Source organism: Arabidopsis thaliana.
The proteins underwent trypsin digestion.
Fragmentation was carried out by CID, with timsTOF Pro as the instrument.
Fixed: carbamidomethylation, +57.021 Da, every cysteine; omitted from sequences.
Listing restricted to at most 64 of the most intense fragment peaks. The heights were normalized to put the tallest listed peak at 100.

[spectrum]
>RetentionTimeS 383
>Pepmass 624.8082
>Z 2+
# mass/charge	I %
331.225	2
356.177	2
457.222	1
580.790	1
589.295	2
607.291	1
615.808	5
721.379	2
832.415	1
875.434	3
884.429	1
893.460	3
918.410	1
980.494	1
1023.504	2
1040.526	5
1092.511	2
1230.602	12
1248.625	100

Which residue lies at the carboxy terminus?
The residue is arginine (R).

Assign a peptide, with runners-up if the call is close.
AHFTASSSERR
Probability correct: 0.99

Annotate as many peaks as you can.
y2	331.225
b3	356.177
b4	457.222
y10-NH3++	580.790
y10++	589.295
p-H2O++	615.808
y8-H2O	875.434
y8	893.460
b9	918.410
y9-NH3	1023.504
y9	1040.526
p	1248.625

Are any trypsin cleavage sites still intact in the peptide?
Missed cleavage count: 1; located after R10.